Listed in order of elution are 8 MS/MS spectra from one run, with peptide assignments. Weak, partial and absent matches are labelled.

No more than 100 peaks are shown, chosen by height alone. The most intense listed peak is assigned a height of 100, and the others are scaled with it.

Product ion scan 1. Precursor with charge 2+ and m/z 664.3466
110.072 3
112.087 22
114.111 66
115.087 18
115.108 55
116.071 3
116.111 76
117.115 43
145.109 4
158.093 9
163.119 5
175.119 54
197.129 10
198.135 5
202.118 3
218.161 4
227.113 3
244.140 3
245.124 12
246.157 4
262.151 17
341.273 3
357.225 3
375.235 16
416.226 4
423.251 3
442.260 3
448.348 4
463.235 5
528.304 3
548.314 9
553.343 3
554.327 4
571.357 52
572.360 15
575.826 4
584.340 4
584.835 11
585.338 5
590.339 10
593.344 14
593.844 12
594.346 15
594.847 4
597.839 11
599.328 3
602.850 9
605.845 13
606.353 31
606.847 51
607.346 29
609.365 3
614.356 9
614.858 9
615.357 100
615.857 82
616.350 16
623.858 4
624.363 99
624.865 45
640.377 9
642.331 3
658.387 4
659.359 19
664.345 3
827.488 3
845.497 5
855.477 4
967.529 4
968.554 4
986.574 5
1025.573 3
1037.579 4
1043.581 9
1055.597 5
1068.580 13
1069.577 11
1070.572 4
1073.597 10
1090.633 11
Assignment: (itraq4)-TTSRS(ph)PVLSR - confident, 98%
PTMs: an iTRAQ 4-plex tag on the N-terminus and phosphorylation on S5; Error: +0.6 ppm; Share of listed intensity explained: 56%; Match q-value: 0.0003; Precursor neutral mass: 1326.679 Da; Residues whose order the peaks leave open: T2-R4, P6-V7
Explained peaks: 112.087 is immonium R-NH3; 114.111 is reporter; 115.108 is reporter; 116.111 is reporter; 117.115 is reporter; 145.109 is tag ion; 158.093 is y1-NH3; 175.119 is y1; 197.129 is PV internal; 218.161 is a1; 244.140 is y2-H2O; 245.124 is y2-NH3; 246.157 is b1; 262.151 is y2; 357.225 is y3-H2O; 375.235 is y3; 416.226 is b3-H2O; 442.260 is y8-H3PO4^2; 528.304 is b9-H3PO4^2; 553.343 is y5-H2O; 554.327 is y5-NH3; 571.357 is y5; 572.360 is y5 isotope; 590.339 is b4; 615.357 is precursor-H3PO4^2; 615.857 is precursor-H3PO4^2 isotope; 640.377 is y6-H3PO4; 659.359 is b5-H3PO4; 664.345 is precursor^2; 855.477 is b7-H3PO4; 1055.597 is b9-H3PO4

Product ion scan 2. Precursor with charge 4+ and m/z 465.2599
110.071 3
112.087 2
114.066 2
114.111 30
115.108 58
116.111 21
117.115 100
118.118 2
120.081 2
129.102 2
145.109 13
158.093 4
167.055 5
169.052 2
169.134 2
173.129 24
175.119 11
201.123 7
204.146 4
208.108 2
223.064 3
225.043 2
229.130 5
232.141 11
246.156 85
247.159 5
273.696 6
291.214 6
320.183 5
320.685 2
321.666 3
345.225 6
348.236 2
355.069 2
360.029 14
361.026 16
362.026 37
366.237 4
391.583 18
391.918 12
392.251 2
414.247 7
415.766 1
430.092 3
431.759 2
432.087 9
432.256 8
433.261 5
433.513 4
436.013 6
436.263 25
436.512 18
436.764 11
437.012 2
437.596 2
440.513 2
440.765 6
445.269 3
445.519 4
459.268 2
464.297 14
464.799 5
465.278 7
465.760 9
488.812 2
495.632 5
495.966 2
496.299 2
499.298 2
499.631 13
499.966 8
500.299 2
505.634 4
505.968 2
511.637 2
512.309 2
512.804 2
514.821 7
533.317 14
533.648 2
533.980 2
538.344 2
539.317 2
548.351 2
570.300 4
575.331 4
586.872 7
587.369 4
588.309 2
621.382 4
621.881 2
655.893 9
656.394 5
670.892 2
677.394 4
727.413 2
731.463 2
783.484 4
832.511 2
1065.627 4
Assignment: (itraq4)-SLSSS(ph)PVK(itraq4)K(itraq4)ADAR - probable, 95%
PTMs: an iTRAQ 4-plex tag on the N-terminus, phosphorylation on S5, an iTRAQ 4-plex tag on K8 and an iTRAQ 4-plex tag on K9; Error: +1.0 ppm; Share of listed intensity explained: 53%; Precursor neutral mass: 1857.010 Da; Residues whose order the peaks leave open: S4-S5, K8-D11
Explained peaks: 112.087 is immonium R-NH3; 114.111 is reporter; 115.108 is reporter; 116.111 is reporter; 117.115 is reporter; 118.118 is reporter isotope; 145.109 is tag ion; 158.093 is y1-NH3; 175.119 is y1; 204.146 is a1; 229.130 is y2-NH3; 232.141 is b1; 246.156 is y2; 247.159 is y2 isotope; 345.225 is b2; 391.583 is y8^3; 391.918 is y8^3 isotope; 392.251 is y8^3 2nd isotope; 414.247 is b3-H2O; 432.256 is b3; 433.261 is b3 isotope; 440.765 is precursor-H3PO4^4; 459.268 is K(itraq4)AD internal; 488.812 is y6^2; 538.344 is y7^2; 586.872 is y8^2; 587.369 is y8^2 isotope; 588.309 is b5-H3PO4; 621.382 is y9-H3PO4^2; 621.881 is y9-H3PO4^2 isotope; 731.463 is K(itraq4)K(itraq4)AD internal

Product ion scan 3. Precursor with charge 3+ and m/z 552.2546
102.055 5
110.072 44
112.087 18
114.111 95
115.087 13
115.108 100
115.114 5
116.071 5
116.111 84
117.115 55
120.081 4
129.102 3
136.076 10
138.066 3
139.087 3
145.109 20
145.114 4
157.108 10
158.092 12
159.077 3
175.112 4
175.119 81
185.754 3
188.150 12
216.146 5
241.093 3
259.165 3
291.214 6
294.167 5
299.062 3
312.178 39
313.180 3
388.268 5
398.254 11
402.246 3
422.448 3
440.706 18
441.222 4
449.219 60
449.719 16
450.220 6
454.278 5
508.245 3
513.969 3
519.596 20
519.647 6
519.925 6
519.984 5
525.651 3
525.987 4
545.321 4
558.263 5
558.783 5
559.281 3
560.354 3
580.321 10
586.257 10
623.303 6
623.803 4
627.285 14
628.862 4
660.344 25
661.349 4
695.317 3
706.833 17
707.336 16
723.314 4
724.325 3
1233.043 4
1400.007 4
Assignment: (itraq4)-ALS(ph)FDNRGEEHR - confident, 99%
PTMs: an iTRAQ 4-plex tag on the N-terminus and phosphorylation on S3; Error: +2.3 ppm; Share of listed intensity explained: 80%; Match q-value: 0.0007; Precursor neutral mass: 1653.742 Da; Residues whose order the peaks leave open: L2-D5, N6-R7, G8-E9
Explained peaks: 102.055 is immonium E; 110.072 is immonium H; 112.087 is immonium R-NH3; 114.111 is reporter; 115.108 is reporter; 115.114 is reporter; 116.111 is reporter; 117.115 is reporter; 120.081 is immonium F; 145.109 is tag ion; 157.108 is y1-H2O; 158.092 is y1-NH3; 175.119 is y1; 188.150 is a1; 216.146 is b1; 294.167 is y2-H2O; 312.178 is y2; 313.180 is y2 isotope; 398.254 is b3-H3PO4; 440.706 is y7-NH3^2; 441.222 is y3; 449.219 is y7^2; 449.719 is y7^2 isotope; 450.220 is y7^2 2nd isotope; 519.596 is precursor-H3PO4^3; 545.321 is b4-H3PO4; 558.783 is b9-H3PO4^2; 559.281 is b9-H3PO4^2 isotope; 623.303 is b10-H3PO4^2; 623.803 is b10-H3PO4^2 isotope; 627.285 is y5; 660.344 is b5-H3PO4; 661.349 is b5-H3PO4 isotope

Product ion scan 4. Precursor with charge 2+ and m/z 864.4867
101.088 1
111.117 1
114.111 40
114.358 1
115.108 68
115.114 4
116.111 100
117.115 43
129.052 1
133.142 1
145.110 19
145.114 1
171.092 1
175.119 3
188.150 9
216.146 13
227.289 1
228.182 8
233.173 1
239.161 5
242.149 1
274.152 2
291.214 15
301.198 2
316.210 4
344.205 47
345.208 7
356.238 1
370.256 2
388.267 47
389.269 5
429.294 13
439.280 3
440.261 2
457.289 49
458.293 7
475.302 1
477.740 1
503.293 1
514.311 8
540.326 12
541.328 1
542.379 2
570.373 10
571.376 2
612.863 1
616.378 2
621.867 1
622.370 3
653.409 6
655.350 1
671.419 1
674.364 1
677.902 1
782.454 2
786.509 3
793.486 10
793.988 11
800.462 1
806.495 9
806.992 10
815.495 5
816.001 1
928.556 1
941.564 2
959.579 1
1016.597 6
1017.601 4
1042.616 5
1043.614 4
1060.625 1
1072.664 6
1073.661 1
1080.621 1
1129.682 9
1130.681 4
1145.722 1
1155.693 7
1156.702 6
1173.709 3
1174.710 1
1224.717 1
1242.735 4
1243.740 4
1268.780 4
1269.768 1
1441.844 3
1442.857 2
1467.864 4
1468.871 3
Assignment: (itraq4)-AQIITEK(itraq4)T(ph)SPK(itraq4) - possible, 60%; or (itraq4)-AQIITEK(itraq4)TS(ph)PK(itraq4) - possible, 40%
The fragments leave the site open.
Precursor neutral mass: 1726.959 Da
Explained peaks (top candidate): 114.111 is reporter; 115.108 is reporter; 115.114 is reporter; 116.111 is reporter; 117.115 is reporter; 145.110 is tag ion; 188.150 is a1; 216.146 is b1; 242.149 is QI internal; 291.214 is y1; 316.210 is a2; 344.205 is b2; 345.208 is b2 isotope; 370.256 is y2-H2O; 388.267 is y2; 389.269 is y2 isotope; 429.294 is a3; 439.280 is b3-H2O; 440.261 is b3-NH3; 457.289 is b3; 458.293 is b3 isotope; 475.302 is y3; 503.293 is TEK(itraq4) internal; 542.379 is a4; 570.373 is b4; 571.376 is b4 isotope; 616.378 is ITEK(itraq4) internal; 621.867 is b9-H3PO4^2; 653.409 is b5-H2O; 671.419 is b5; 782.454 is b6-H2O; 800.462 is b6; 815.495 is precursor-H3PO4^2; 816.001 is precursor-H3PO4^2 isotope; 959.579 is y6-H3PO4; 1060.625 is y7-H3PO4; 1072.664 is b7; 1073.661 is b7 isotope; 1155.693 is b8-H3PO4; 1156.702 is b8-H3PO4 isotope; 1173.709 is y8-H3PO4; 1174.710 is y8-H3PO4 isotope; 1242.735 is b9-H3PO4; 1243.740 is b9-H3PO4 isotope

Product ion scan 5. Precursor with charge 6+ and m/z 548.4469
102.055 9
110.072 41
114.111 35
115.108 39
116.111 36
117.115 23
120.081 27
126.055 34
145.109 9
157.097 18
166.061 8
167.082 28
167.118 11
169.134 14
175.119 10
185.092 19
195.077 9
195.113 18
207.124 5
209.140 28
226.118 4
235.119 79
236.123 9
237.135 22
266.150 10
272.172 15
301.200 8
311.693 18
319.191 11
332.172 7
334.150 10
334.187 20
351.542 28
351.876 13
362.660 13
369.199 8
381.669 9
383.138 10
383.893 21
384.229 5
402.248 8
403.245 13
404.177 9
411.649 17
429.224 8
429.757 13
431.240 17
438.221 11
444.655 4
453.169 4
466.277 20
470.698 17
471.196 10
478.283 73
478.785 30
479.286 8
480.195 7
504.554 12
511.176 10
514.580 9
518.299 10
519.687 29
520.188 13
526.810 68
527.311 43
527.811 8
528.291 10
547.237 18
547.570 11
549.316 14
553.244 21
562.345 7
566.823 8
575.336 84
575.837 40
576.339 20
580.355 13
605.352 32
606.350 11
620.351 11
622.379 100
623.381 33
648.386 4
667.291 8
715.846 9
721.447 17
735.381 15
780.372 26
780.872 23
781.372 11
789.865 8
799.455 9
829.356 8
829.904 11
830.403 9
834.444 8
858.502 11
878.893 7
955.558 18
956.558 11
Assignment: (itraq4)-SHS(ph)DNGTDAFK(itraq4)EVPSPVPPPHVPPRPR - probable, 95%; or (itraq4)-S(ph)HSDNGTDAFK(itraq4)EVPSPVPPPHVPPRPR - unlikely, 5%
The fragments leave the site open.
PTMs: an iTRAQ 4-plex tag on the N-terminus, phosphorylation on S3 and an iTRAQ 4-plex tag on K11; Error: +1.3 ppm; Share of listed intensity explained: 86%; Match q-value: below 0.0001; Precursor neutral mass: 3284.638 Da; Residues whose order the peaks leave open: S1-H2, S3-N5, T7-D8, A9-E12, P14-V17, P23-R25
Explained peaks (top candidate): 102.055 is immonium E; 110.072 is immonium H; 114.111 is reporter; 115.108 is reporter; 116.111 is reporter; 117.115 is reporter; 120.081 is immonium F; 145.109 is tag ion; 157.097 is PS-CO internal; 167.082 is PS-H2O internal; 167.118 is PP-CO internal; 175.119 is y1; 185.092 is PS internal; 195.113 is PP internal; 207.124 is PH-CO internal; 209.140 is HV-CO internal; 235.119 is PH internal; 236.123 is PH internal isotope; 237.135 is HV internal; 272.172 is y2; 311.693 is y5^2; 319.191 is y8^3; 332.172 is PPH internal; 334.150 is b5-H3PO4^2; 334.187 is PHV internal; 351.542 is y9^3; 351.876 is y9^3 isotope; 362.660 is b6-H3PO4^2; 369.199 is b2; 383.138 is b5^2; 383.893 is y10^3; 384.229 is y10^3 isotope; 402.248 is K(itraq4)E internal; 411.649 is b6^2; 429.224 is PPPH internal; 429.757 is y7^2; 431.240 is PPHV internal; 438.221 is b3-H3PO4; 453.169 is b7-H2O^2; 470.698 is b8-H3PO4^2; 471.196 is b8-H3PO4^2 isotope; 478.283 is y8^2; 478.785 is y8^2 isotope; 479.286 is y8^2 2nd isotope; 511.176 is b8-NH3^2; 518.299 is y9-NH3^2; 519.687 is b8^2; 520.188 is b8^2 isotope; 526.810 is y9^2; 527.311 is y9^2 isotope; 527.811 is y9^2 2nd isotope; 528.291 is PPPHV internal; 549.316 is FK(itraq4)E internal; 553.244 is b12^3; 566.823 is y10-NH3^2; 575.336 is y10^2; 575.837 is y10^2 isotope; 576.339 is y10^2 2nd isotope; 605.352 is y5-NH3; 606.350 is y5-NH3 isotope; 620.351 is AFK(itraq4)E internal; 622.379 is y5; 623.381 is y5 isotope; 648.386 is FK(itraq4)EV internal; 667.291 is b5-H3PO4; 715.846 is b11-H3PO4^2; 721.447 is y6; 780.372 is b12-H3PO4^2; 780.872 is b12-H3PO4^2 isotope; 781.372 is b12-H3PO4^2 2nd isotope; 829.356 is b12^2; 829.904 is b13-H3PO4^2; 830.403 is b13-H3PO4^2 isotope; 858.502 is y7; 878.893 is b13^2; 955.558 is y8; 956.558 is y8 isotope

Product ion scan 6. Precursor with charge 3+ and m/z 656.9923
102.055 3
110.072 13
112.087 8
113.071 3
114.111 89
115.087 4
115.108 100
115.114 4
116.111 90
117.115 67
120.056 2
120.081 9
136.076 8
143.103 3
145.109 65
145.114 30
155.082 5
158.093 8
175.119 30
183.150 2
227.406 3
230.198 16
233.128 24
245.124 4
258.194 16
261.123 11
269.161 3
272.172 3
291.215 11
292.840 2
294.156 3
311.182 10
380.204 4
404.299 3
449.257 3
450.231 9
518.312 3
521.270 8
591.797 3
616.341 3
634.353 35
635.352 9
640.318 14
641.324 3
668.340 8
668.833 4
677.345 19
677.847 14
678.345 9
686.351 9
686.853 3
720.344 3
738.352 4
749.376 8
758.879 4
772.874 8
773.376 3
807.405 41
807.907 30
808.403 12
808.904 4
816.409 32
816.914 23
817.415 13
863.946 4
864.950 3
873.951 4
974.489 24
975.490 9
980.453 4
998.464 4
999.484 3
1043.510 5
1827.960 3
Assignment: (itraq4)-IPYPGRS(ph)PQDLASTSR - confident, 99%
PTMs: an iTRAQ 4-plex tag on the N-terminus and phosphorylation on S7; Error: -1.9 ppm; Share of listed intensity explained: 76%; Precursor neutral mass: 1967.955 Da; Residues whose order the peaks leave open: P2-Y3, P4-S7, P8-Q9, S13-S15
Explained peaks: 112.087 is immonium R-NH3; 114.111 is reporter; 115.108 is reporter; 115.114 is reporter; 116.111 is reporter; 117.115 is reporter; 136.076 is immonium Y; 145.109 is tag ion; 155.082 is PG internal; 158.093 is y1-NH3; 175.119 is y1; 230.198 is a1; 233.128 is PY-CO internal; 245.124 is y2-NH3; 258.194 is b1; 261.123 is PY internal; 311.182 is PGR internal; 449.257 is b7-H3PO4^2; 450.231 is y4; 518.312 is b3; 521.270 is y5; 616.341 is y6-H2O; 634.353 is y6; 635.352 is y6 isotope; 677.345 is y13-H3PO4^2; 677.847 is y13-H3PO4^2 isotope; 678.345 is y13-H3PO4^2 2nd isotope; 749.376 is y7; 758.879 is y14-H3PO4^2; 807.405 is y15-H3PO4^2; 807.907 is y15-H3PO4^2 isotope; 808.403 is y15-H3PO4^2 2nd isotope; 808.904 is y15-H3PO4^2 3rd isotope; 974.489 is y9; 975.490 is y9 isotope; 1043.510 is y10-H3PO4

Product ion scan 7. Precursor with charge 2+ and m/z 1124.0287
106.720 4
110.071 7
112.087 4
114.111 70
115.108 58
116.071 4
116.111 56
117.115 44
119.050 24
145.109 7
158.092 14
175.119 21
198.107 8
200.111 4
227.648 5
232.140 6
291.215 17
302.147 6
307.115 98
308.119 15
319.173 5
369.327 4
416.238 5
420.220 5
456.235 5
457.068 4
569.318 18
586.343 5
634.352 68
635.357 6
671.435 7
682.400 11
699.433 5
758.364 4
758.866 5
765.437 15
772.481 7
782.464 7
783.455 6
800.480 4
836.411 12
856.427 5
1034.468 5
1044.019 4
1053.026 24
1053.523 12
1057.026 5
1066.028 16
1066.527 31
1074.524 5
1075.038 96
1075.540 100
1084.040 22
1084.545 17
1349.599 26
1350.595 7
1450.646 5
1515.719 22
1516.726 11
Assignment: (itraq4)-RDGLLTPSMS(ph)ESDLTTSGR - likely, 75%; or (itraq4)-RDGLLTPS(ph)MSESDLTTSGR - unlikely, 20%
The fragments leave the site open.
Precursor neutral mass: 2246.043 Da
Explained peaks (top candidate): 112.087 is immonium R-NH3; 114.111 is reporter; 115.108 is reporter; 116.111 is reporter; 117.115 is reporter; 145.109 is tag ion; 158.092 is y1-NH3; 175.119 is y1; 232.140 is y2; 302.147 is y3-NH3; 319.173 is y3; 416.238 is b2; 420.220 is y4; 456.235 is b3-NH3; 569.318 is b4-NH3; 586.343 is b4; 634.352 is y6; 635.357 is y6 isotope; 671.435 is a5; 682.400 is b5-NH3; 699.433 is b5; 758.364 is b13-H3PO4^2; 758.866 is b13-H3PO4^2 isotope; 772.481 is a6; 782.464 is b6-H2O; 783.455 is b6-NH3; 800.480 is b6; 836.411 is y8; 1034.468 is y10-H3PO4; 1075.038 is precursor-H3PO4^2; 1075.540 is precursor-H3PO4^2 isotope; 1349.599 is y13-H3PO4; 1350.595 is y13-H3PO4 isotope; 1450.646 is y14-H3PO4; 1515.719 is b13-H3PO4; 1516.726 is b13-H3PO4 isotope

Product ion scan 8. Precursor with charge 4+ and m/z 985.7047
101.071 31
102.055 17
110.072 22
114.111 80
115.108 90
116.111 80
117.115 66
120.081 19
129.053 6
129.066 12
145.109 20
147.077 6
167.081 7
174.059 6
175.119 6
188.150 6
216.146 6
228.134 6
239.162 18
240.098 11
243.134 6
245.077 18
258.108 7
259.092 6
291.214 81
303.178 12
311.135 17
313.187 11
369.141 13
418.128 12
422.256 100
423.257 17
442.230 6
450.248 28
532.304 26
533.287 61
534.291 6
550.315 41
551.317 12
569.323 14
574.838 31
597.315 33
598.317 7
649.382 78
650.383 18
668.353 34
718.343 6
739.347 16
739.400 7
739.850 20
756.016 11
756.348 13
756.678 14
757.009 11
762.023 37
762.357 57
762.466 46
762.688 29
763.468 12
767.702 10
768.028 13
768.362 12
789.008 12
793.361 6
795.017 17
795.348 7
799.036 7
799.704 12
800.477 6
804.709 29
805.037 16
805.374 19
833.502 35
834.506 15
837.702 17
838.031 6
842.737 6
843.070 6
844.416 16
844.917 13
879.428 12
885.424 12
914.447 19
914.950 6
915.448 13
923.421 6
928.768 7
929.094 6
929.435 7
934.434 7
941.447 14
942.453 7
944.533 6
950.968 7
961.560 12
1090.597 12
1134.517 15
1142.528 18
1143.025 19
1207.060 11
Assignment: (itraq4)-ASFFAASDENHRPLS(ph)AASNS(ph)DQLEEQALVQMK(itraq4) - possible, 55%; or (itraq4)-ASFFAASDENHRPLS(ph)AAS(ph)NSDQLEEQALVQMK(itraq4) - possible, 45%
The fragments leave the site open.
Precursor neutral mass: 3938.790 Da
Explained peaks (top candidate): 101.071 is immonium Q; 102.055 is immonium E; 110.072 is immonium H; 114.111 is reporter; 115.108 is reporter; 116.111 is reporter; 117.115 is reporter; 120.081 is immonium F; 145.109 is tag ion; 188.150 is a1; 216.146 is b1; 228.134 is VQ internal; 240.098 is EQ-H2O internal; 243.134 is LE internal; 245.077 is DE internal; 258.108 is EQ internal; 259.092 is EE internal; 291.214 is y1; 303.178 is b2; 313.187 is QAL internal; 422.256 is y2; 423.257 is y2 isotope; 442.230 is EQAL internal; 450.248 is b3; 532.304 is y3-H2O; 533.287 is y3-NH3; 534.291 is y3-NH3 isotope; 550.315 is y3; 551.317 is y3 isotope; 569.323 is a4; 597.315 is b4; 598.317 is b4 isotope; 649.382 is y4; 650.383 is y4 isotope; 668.353 is b5; 739.347 is b12^2; 739.850 is b12^2 isotope; 762.466 is y5; 763.468 is y5 isotope; 833.502 is y6; 834.506 is y6 isotope; 844.416 is b14^2; 844.917 is b14^2 isotope; 914.447 is b16-H3PO4^2; 914.950 is b16-H3PO4^2 isotope; 915.448 is b16-H3PO4^2 2nd isotope; 941.447 is b8; 942.453 is b8 isotope; 944.533 is y7-NH3; 961.560 is y7; 1090.597 is y8

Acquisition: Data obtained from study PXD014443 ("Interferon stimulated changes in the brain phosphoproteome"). Sample: Mus musculus. The study asks how type I interferon (IFN-α) changes protein phosphorylation in the brain. Primary mouse microglia and astrocytes were treated with IFN-α for 0, 5, 15 and 30 min, and cerebella of transgenic GIFN39 mice with brain-targeted IFN-α production were compared with wild-type mice. Conditions were multiplexed with isobaric labels, and peptides were split into phospho-enriched and non-phosphorylated populations with HILIC fractionation. Sample conditions: material: primary astrocytes; extract: singly phosphorylated peptides; fraction: 2. The digesting enzyme was trypsin. What were the spectra measured on? Q Exactive.